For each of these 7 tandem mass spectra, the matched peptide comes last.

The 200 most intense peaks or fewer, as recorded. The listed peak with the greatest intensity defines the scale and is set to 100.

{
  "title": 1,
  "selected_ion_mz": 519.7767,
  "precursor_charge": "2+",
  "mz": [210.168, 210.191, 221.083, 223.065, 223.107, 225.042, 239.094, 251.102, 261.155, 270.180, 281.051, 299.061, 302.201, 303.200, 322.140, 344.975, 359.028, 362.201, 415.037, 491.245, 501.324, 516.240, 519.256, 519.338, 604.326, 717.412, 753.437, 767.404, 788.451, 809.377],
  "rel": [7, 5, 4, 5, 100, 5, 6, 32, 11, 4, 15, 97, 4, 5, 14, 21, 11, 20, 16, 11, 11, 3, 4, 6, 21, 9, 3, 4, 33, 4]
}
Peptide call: SYAIIETGGK
Match confidence: 0.99
Chemical formula: C46H75N11O16; Theoretical neutral mass: 1037.5393 Da; Order taken from the database: S1-Y2, G8-K10
Fragment ions: 223.11 a2; 788.45 y8; 251.10 b2; 604.33 y6; 362.20 y4; 322.14 b3; 491.25 y5; 261.16 y3; 717.41 y7

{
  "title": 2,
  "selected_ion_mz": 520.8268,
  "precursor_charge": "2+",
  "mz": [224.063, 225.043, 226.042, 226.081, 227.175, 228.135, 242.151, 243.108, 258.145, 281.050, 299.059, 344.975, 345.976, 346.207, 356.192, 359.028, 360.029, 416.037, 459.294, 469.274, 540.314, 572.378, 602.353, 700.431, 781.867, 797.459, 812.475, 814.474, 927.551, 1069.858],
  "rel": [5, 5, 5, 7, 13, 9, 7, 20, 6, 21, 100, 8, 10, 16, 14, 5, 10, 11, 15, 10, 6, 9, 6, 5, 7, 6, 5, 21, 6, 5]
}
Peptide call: LLNQILAQK
Match confidence: 0.99
Chemical formula: C47H85N13O13; Theoretical neutral mass: 1039.6390 Da; Order taken from the database: A7-K9
Fragment ions: 814.47 y7; 346.21 y3; 459.29 y4; 356.19 LNQ internal; 227.18 b2; 469.27 b4; 572.38 y5; 797.46 y7-NH3; 258.15 y2-NH3; 927.55 y8; 700.43 y6

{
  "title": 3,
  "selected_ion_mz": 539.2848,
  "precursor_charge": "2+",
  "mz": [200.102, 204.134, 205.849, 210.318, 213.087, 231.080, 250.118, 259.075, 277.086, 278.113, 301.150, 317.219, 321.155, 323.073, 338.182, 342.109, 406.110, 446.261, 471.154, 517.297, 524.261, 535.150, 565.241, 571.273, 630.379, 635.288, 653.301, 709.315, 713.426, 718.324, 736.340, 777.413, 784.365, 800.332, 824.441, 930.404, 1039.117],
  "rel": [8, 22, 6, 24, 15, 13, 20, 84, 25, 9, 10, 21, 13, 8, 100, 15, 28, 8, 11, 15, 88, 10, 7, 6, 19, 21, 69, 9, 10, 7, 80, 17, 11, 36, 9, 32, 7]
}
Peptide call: TAQM[Oxidation]LAELGK
Match confidence: 0.90
Chemical formula: C45H80N12O16S; Theoretical neutral mass: 1076.5536 Da; Order taken from the database: T1-Q3, G9-K10
Fragment ions: 204.13 y2; 317.22 y3; 630.38 y6; 777.41 y7; 517.30 y5; 301.15 b3; 446.26 y4

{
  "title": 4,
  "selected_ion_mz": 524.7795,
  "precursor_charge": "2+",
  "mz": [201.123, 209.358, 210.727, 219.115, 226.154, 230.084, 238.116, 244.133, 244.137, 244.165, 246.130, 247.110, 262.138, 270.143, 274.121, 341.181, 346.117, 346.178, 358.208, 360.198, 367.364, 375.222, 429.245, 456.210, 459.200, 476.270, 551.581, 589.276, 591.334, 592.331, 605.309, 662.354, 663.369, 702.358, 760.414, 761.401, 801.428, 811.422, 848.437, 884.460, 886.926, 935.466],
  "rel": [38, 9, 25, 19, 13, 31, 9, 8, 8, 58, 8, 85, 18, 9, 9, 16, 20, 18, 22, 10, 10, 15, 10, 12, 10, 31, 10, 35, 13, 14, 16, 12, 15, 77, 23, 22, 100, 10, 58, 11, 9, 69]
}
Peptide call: ISSGVETLDK
Match confidence: 0.99
Chemical formula: C44H77N11O18; Theoretical neutral mass: 1047.5448 Da; Order taken from the database: G4-V5, D9-K10
Fragment ions: 935.47 y9; 848.44 y8; 201.12 b2; 476.27 y4; 761.40 y7; 262.14 y2; 605.31 y5; 375.22 y3; 270.14 b3-H2O

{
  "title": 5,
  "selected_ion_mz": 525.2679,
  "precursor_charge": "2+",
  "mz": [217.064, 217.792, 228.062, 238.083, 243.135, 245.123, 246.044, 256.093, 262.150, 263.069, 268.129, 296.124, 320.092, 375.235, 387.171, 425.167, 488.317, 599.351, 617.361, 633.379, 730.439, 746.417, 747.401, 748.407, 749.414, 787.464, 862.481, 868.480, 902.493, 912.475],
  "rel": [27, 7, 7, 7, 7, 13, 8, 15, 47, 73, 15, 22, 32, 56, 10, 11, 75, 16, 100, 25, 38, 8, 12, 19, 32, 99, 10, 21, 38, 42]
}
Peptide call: M[Oxidation]DGLELLSR
Match confidence: 0.99
Chemical formula: C43H76N12O16S; Theoretical neutral mass: 1048.5223 Da; Order taken from the database: S8-R9
Fragment ions: 617.36 y5; 787.46 y7; 488.32 y4; 263.07 b2; 375.24 y3; 262.15 y2; 902.49 y8; 730.44 y6; 320.09 b3; 599.35 y5-H2O; 256.09 b3-CH4SO; 245.12 y2-NH3; 243.14 LE internal

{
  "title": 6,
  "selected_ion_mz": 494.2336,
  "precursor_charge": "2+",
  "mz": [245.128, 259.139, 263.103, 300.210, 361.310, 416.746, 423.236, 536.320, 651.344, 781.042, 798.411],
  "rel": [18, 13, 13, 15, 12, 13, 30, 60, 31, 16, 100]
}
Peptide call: [Acetyl]-M[Oxidation]FDIFTR
Match confidence: 0.99
Chemical formula: C45H66N10O13S; Theoretical neutral mass: 986.4532 Da; Order taken from the database: F5-R7
Fragment ions: 798.41 y6; 536.32 y4; 651.34 y5; 423.24 y3; 259.14 y2-NH3; 263.10 FD internal

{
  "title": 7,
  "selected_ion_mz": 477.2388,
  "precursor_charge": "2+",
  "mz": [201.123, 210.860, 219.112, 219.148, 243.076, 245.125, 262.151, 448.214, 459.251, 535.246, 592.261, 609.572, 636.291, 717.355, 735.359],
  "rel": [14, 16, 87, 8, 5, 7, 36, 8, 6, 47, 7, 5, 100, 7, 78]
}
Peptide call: AFVTSGESR
Match confidence: 0.99
Chemical formula: C40H64N12O15; Theoretical neutral mass: 952.4614 Da; Order taken from the database: A1-F2, G6-E7, S8-R9
Fragment ions: 636.29 y6; 219.11 b2; 735.36 y7; 535.25 y5; 262.15 y2; 201.12 VT internal; 448.21 y4; 245.13 y2-NH3; 717.36 y7-H2O

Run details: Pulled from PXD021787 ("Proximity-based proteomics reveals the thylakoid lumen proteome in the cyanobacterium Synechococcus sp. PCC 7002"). The study's record names Synechococcus sp. and Picosynechococcus sp. PCC 7002. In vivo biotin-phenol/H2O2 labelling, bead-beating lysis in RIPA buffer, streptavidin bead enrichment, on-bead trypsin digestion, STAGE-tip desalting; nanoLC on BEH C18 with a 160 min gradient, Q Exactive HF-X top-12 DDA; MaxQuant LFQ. Recorded for this sample: strain: PCC 7002; material: cells; medium: A+ medium, 37 °C, continuous light; treatment: biotin-phenol 2.5 mM 30 min then H2O2 10 mM 1 min (APEX2 labelling); extract: streptavidin enrichment of biotinylated proteins, on-bead trypsin digest. Digestion was done with trypsin. Acquisition was done on Q Exactive HF-X. These are deconvoluted peaks, so an ion of higher charge, the precursor included, can appear at its 1+ m/z.